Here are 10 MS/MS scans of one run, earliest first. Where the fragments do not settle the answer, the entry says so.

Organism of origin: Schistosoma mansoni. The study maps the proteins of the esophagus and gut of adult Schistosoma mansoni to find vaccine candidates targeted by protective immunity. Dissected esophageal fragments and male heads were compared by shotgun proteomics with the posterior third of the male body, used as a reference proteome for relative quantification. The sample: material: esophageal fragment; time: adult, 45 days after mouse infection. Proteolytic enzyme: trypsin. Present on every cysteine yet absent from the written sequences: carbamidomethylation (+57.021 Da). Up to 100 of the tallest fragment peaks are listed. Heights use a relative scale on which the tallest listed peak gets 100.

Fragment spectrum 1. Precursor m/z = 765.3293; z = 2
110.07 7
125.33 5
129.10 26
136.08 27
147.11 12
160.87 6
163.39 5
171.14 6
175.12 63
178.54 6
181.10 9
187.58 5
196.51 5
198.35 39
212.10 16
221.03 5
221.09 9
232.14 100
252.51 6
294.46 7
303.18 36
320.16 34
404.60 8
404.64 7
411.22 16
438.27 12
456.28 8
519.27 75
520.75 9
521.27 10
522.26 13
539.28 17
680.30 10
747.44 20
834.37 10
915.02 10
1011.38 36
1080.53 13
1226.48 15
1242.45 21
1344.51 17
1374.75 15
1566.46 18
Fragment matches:
175.12 → y1
519.27 → y4
834.37 → y7
1011.38 → b8
1242.45 → b10
136.08 → imm. Y
Leading candidate: YCTDREADCAIR, probability 90%
Modifications: only the fixed ones
Protein match: Putative serine/arginine rich splicing factor (G4VBT2)
Observed mass: 1528.644 Da

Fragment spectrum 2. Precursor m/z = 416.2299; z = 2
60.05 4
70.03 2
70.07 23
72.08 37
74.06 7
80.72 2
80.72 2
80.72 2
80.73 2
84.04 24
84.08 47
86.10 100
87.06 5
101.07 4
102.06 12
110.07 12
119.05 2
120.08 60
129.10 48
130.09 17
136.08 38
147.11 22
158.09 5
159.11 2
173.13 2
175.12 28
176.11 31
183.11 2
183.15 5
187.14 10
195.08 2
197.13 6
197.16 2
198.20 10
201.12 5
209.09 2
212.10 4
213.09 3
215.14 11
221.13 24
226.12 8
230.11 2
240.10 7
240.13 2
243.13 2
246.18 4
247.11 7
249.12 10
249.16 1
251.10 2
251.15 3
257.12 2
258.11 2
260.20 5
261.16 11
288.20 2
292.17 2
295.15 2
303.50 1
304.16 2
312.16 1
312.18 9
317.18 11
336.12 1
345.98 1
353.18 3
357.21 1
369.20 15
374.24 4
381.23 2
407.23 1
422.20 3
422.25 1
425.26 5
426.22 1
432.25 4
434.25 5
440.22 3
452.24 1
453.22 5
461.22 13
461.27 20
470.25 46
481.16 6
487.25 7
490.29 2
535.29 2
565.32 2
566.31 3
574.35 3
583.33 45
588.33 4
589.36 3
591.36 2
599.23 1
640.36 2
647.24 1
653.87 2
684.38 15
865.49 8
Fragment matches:
175.12 → y1
312.18 → y2
369.20 → y3
470.25 → y4
583.33 → y5
292.17 → y5++
684.38 → y6
249.12 → b2
158.09 → y1-NH3
295.15 → y2-NH3
452.24 → y4-H2O
453.22 → y4-NH3
565.32 → y5-H2O
566.31 → y5-NH3
221.13 → a2
74.06 → imm. T
86.10 → imm. L/I
110.07 → imm. H
120.08 → imm. F
Leading candidate: FTLTGHR, probability 90%
Modifications: none
Observed mass: 830.445 Da

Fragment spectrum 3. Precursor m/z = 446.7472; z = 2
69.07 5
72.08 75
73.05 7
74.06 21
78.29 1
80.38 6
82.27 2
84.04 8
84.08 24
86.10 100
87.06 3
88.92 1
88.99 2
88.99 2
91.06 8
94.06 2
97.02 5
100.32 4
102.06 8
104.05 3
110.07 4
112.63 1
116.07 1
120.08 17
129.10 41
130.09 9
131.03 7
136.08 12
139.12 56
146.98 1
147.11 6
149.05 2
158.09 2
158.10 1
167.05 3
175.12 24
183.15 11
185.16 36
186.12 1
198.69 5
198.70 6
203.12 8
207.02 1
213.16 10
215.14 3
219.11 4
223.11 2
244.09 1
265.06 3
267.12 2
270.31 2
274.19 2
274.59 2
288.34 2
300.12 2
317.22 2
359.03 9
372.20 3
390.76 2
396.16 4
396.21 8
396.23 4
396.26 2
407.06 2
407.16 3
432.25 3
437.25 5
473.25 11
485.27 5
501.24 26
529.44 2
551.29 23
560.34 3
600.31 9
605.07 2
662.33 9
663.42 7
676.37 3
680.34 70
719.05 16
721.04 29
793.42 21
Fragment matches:
175.12 → y1
274.19 → y2
437.25 → y3
551.29 → y4
680.34 → y5
793.42 → y6
213.16 → b2
158.09 → y1-NH3
662.33 → y5-H2O
185.16 → a2
244.09 → int. EN
407.16 → int. ENY
72.08 → imm. V
84.04 → imm. E-H2O
86.10 → imm. L/I
87.06 → imm. N
102.06 → imm. E
136.08 → imm. Y
Leading candidate: VLENYVR, probability 99%
Modifications: none
Protein match: dTMP kinase (G4VDI4)
Observed mass: 891.480 Da

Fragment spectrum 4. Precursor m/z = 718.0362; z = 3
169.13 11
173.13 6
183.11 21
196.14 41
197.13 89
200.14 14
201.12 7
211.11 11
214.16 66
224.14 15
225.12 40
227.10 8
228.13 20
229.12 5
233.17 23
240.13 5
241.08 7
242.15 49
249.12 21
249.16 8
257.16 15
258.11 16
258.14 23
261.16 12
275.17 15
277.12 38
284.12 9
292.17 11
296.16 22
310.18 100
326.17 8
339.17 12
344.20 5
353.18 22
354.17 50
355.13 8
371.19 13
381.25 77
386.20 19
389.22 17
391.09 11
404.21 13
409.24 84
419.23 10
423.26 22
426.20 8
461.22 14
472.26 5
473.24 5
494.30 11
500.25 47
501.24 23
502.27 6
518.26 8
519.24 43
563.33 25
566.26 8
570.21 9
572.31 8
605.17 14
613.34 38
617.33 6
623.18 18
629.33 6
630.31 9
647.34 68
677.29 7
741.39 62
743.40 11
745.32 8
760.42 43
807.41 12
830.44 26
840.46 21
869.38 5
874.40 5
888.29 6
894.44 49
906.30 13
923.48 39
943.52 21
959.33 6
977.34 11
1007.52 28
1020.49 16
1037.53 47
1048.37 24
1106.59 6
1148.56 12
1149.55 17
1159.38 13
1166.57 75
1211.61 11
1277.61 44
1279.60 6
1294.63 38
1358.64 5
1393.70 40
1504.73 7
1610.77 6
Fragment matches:
275.17 → y2
404.21 → y3
519.24 → y4
647.34 → y5
760.42 → y6
923.48 → y7
1037.53 → y8
1166.57 → y9
1294.63 → y10
1393.70 → y11
242.15 → b2
371.19 → b3
518.26 → b4
257.16 → y2-H2O
258.14 → y2-NH3
386.20 → y3-H2O
629.33 → y5-H2O
630.31 → y5-NH3
1020.49 → y8-NH3
1148.56 → y9-H2O
1149.55 → y9-NH3
1277.61 → y10-NH3
1504.73 → y12-NH3
224.14 → b2-H2O
225.12 → b2-NH3
353.18 → b3-H2O
354.17 → b3-NH3
500.25 → b4-H2O
501.24 → b4-NH3
613.34 → b5-H2O
741.39 → b6-H2O
840.46 → b7-H2O
1211.61 → b10-H2O
214.16 → a2
200.14 → int. QV-CO
228.13 → int. QV
249.12 → int. EF-CO
258.11 → int. QE
277.12 → int. EF
389.22 → int. FIQ
Leading candidate: QIEFIQVQENYIKDEQK, probability 99%
Modifications: none
Observed mass: 2151.087 Da
Probably mixed in: CDDMTPEGAAVISLQM(ox)GTNK, charge 3, m/z 718.65; its peaks: y2 261.16, b3 391.09, y4 419.23, y5 566.26, b5 623.18, y7 807.41, y8 894.44, b8 906.30, b9 977.34, y9 1007.52, b10 1048.37, y10 1106.59

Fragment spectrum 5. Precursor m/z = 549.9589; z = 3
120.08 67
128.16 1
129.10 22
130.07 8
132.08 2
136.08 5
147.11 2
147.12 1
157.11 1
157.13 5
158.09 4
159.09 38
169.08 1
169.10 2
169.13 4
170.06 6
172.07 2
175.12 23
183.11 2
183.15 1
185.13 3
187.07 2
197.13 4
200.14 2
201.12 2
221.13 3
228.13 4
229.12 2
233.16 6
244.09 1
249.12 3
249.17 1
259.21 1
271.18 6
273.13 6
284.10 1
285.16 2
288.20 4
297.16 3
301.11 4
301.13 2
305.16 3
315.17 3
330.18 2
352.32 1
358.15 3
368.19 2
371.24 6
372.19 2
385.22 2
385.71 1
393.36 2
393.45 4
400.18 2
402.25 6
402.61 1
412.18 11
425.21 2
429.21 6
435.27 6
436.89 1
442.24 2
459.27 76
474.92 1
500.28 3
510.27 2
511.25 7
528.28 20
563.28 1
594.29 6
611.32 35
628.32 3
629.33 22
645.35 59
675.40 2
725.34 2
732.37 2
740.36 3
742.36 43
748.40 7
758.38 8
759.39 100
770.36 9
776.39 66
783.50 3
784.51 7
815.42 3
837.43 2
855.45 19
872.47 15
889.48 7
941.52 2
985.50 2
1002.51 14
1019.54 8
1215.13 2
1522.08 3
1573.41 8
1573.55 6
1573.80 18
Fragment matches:
175.12 → y1
288.20 → y2
402.25 → y3
459.27 → y4
645.35 → y5
759.39 → y6
872.47 → y7
1019.54 → y8
315.17 → b3
429.21 → b4
528.28 → b5
629.33 → b6
776.39 → b7
889.48 → b8
157.11 → y1-H2O
158.09 → y1-NH3
271.18 → y2-NH3
385.22 → y3-NH3
442.24 → y4-NH3
628.32 → y5-NH3
742.36 → y6-NH3
855.45 → y7-NH3
1002.51 → y8-NH3
169.10 → b2-NH3
297.16 → b3-H2O
412.18 → b4-NH3
511.25 → b5-NH3
611.32 → b6-H2O
758.38 → b7-H2O
985.50 → b9-H2O
500.28 → a5
748.40 → a7
172.07 → int. GN
183.11 → int. VT-H2O
187.07 → int. GE
200.14 → int. IN-CO
201.12 → int. VT
221.13 → int. TF-CO
228.13 → int. IN
244.09 → int. EN
249.12 → int. TF
273.13 → int. NW-CO
285.16 → int. GNL
301.11 → int. GEN
301.13 → int. NW
358.15 → int. NWG
400.18 → int. GENV
120.08 → imm. F
159.09 → imm. W
Leading candidate: KGENVTFINWGNLR, probability 99%
Modifications: none
Protein match: Proline--tRNA ligase (A0A3Q0KMZ1)
Observed mass: 1646.855 Da

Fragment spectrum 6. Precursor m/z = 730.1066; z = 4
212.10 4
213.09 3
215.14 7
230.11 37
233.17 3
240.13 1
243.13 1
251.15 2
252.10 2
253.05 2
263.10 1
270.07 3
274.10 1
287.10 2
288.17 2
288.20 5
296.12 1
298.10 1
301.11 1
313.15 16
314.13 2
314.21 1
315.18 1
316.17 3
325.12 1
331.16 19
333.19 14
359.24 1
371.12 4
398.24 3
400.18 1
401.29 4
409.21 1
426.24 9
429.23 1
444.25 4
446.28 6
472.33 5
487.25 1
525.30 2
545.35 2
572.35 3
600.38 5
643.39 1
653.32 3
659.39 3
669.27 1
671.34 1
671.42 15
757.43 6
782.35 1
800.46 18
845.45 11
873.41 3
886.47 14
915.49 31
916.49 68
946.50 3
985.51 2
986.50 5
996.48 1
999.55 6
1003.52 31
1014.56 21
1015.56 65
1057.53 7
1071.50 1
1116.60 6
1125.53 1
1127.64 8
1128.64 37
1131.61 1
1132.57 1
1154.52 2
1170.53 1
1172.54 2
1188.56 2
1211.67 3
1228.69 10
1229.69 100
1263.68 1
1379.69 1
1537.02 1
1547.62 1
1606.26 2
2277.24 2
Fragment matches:
333.19 → y2
446.28 → y3
545.35 → y4
659.39 → y5
845.45 → y7
946.50 → y8
1003.52 → y9
1116.60 → y10
1263.68 → y11
287.10 → b3
315.18 → y2-H2O
316.17 → y2-NH3
985.51 → y9-H2O
986.50 → y9-NH3
270.07 → b3-NH3
371.12 → b4-NH3
Leading candidate: NGDTLELHCELEKDFIGTGENVIWK, probability 90%
Modifications: only the fixed ones
Observed mass: 2916.397 Da
Probably mixed in: TQTLVDEAQALLR, charge 2, m/z 729.40; its peaks: b2 230.11, y2 288.20, b3 331.16, y3 401.29, b4 444.25, y4 472.33, y5 600.38, y6 671.42, y7 800.46, y8 915.49, y9 1014.56, y10 1127.64, y11 1228.69

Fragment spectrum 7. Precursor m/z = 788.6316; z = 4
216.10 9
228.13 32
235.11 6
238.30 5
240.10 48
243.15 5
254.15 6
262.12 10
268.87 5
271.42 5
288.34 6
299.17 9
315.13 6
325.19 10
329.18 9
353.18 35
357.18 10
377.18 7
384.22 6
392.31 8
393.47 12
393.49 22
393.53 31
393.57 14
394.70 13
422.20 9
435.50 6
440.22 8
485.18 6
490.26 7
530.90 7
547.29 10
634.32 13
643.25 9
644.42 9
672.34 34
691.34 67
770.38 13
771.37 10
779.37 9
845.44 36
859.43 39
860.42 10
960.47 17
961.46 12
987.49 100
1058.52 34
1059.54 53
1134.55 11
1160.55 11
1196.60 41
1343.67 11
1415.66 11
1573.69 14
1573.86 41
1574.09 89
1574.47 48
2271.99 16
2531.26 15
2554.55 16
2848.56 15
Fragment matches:
377.18 → y3
490.26 → y4
547.29 → y5
634.32 → y6
691.34 → y7
394.70 → y8++
859.43 → y9
987.49 → y11
1058.52 → y12
228.13 → b2
357.18 → b3
961.46 → b8
770.38 → y8-H2O
771.37 → y8-NH3
1196.60 → y14-H2O
1343.67 → y15-H2O
672.34 → y15-H2O++
1160.55 → y24-H2O++
329.18 → a3
262.12 → int. GFG
299.17 → int. NAI
315.13 → int. NEA
Leading candidate: LNEAEKEFQSMQNAIGFGVAGAAPGSGLSDR, probability 90%
Modifications: none
Observed mass: 3150.497 Da

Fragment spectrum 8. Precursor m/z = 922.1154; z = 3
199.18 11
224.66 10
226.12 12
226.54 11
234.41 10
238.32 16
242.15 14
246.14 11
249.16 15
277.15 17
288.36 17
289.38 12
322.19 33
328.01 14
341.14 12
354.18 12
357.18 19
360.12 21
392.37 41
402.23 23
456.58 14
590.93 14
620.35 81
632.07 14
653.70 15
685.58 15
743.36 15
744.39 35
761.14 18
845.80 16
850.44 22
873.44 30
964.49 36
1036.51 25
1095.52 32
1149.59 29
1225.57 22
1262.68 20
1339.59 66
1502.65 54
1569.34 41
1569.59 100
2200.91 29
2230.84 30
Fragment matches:
322.19 → y2
620.35 → y5
850.44 → y7
964.49 → y8
1095.52 → y9
1339.59 → y11
1502.65 → y12
873.44 → b7
1036.51 → b8
1149.59 → b9
1262.68 → b10
357.18 → int. QEV
Leading candidate: M(ox)KQEVLQYLLYDEMNTEGQLFR, probability 90%
Modifications: oxidation on M1
Protein match: Glycogen debranching enzyme (A0A3Q0KC14)
Observed mass: 2763.324 Da

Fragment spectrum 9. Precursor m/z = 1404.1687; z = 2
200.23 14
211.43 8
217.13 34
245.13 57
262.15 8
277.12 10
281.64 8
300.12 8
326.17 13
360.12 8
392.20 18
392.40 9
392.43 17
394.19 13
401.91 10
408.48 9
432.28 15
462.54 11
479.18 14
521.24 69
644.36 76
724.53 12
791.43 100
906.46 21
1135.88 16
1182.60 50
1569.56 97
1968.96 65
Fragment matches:
432.28 → y4
644.36 → y6
791.43 → y7
906.46 → y8
1182.60 → y10
300.12 → b3-H2O
326.17 → int. PID
392.20 → int. PFF
479.18 → int. DYEA
521.24 → int. EPFF
Leading candidate: STEPFFEPIDYEAVYLDFPDLTAK, probability 60%; or anything else, probability 40%
Observed mass: 2806.323 Da

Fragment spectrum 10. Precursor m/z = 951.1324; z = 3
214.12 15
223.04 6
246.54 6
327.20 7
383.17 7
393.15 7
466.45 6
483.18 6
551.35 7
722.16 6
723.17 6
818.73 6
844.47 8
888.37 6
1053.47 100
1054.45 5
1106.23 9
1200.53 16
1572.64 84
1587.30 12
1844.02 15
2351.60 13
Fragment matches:
1053.47 → y8
1200.53 → y9
214.12 → b2
327.20 → b3
Leading candidate: NVLPDETLSDVLQNLFPEISCEYR, probability 60%; or anything else, probability 40%
Observed mass: 2850.375 Da